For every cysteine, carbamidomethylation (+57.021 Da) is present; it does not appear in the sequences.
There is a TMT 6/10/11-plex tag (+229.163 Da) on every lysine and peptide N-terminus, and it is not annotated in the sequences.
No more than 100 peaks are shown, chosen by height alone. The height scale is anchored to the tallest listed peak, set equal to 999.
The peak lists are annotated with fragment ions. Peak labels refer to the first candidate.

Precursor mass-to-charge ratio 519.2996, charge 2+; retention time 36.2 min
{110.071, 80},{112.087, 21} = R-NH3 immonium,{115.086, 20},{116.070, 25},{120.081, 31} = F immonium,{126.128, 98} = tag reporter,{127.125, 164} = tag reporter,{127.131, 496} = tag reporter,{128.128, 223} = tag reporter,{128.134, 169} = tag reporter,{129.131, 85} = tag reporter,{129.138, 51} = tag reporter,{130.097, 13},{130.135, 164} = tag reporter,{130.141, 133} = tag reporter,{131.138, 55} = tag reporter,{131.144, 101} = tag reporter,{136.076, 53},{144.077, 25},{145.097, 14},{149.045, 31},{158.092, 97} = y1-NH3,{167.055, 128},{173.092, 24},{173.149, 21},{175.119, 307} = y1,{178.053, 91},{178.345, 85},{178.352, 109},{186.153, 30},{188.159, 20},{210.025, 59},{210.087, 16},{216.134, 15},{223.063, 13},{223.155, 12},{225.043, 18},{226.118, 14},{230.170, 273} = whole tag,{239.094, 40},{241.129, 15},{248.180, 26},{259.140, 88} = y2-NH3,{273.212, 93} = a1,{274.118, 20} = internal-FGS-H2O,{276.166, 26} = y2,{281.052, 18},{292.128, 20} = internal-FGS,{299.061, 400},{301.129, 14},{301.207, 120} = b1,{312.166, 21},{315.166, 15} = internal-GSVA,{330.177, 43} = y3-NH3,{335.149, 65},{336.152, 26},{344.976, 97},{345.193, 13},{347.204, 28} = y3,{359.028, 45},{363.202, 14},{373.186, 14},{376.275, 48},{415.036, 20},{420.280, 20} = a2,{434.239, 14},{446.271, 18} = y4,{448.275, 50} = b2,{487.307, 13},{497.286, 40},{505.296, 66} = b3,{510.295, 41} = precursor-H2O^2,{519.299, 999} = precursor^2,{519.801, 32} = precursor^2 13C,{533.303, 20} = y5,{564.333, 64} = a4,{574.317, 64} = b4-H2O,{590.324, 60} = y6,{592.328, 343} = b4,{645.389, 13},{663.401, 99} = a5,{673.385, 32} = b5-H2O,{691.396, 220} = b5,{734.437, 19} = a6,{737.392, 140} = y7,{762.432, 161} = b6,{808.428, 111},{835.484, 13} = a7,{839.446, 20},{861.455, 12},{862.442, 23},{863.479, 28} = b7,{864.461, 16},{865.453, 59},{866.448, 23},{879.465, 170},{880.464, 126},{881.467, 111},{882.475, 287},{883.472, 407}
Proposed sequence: AFGSVATR
Confidence: firm
Elemental formula: C43[13C]4H77N12[15N]O13 | Explained intensity: 63% | Neutral mass: 1036.585 Da | Order not fixed by the main ion series: none

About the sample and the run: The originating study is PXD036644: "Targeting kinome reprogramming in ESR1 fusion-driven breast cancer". Species listed for the study: Homo sapiens and Mus musculus. Proteins were subjected to digestion with trypsin. Acquired on LTQ Orbitrap with HCD.